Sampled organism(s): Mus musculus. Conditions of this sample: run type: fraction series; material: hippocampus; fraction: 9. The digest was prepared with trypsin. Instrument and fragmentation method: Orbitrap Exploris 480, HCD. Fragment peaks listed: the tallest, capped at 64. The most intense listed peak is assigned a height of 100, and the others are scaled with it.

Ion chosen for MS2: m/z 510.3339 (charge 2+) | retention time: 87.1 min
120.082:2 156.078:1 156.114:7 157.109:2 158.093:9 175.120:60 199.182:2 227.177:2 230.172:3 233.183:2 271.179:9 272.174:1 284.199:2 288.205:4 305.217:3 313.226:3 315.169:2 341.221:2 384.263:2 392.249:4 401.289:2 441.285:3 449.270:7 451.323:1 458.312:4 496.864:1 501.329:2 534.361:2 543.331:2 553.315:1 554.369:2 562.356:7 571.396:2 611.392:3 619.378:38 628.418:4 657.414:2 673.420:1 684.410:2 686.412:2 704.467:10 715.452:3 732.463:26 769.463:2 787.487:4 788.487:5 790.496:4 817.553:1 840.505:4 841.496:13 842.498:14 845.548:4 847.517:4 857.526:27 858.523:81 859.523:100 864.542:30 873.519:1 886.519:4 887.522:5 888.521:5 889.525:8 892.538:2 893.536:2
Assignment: [TMTpro]-SGLGLLR
Est. probability: 99%
Close rivals: none in contention
Mods: a TMTpro tag on the N-terminus
Chemical formula: C39[13C]7H83N11[15N]2O12
Theoretical neutral mass: 1018.6460 Da
Error: +7.1 ppm
Share of listed intensity explained: 37%
Source protein: PNMA family member 8B (Pnma8b, G3X9N3)
Location: 449-455
Species: Mus musculus
Neutral mass: 1018.653 Da
Order not fixed by the main ion series: none
Annotation: [(175.120, "y1"), (288.205, "y2"), (401.289, "y3"), (458.312, "y4"), (571.396, "y5"), (628.418, "y6"), (392.249, "b1"), (449.270, "b2"), (562.356, "b3"), (619.378, "b4"), (732.463, "b5"), (845.548, "b6"), (157.109, "y1-H2O"), (158.093, "y1-NH3"), (271.179, "y2-NH3"), (384.263, "y3-NH3"), (441.285, "y4-NH3"), (554.369, "y5-NH3"), (611.392, "y6-NH3"), (534.361, "a3"), (704.467, "a5"), (817.553, "a6"), (501.329, "precursor-H2O++"), (284.199, "internal LGL"), (341.221, "internal GLGL"), (305.217, "tag ion")]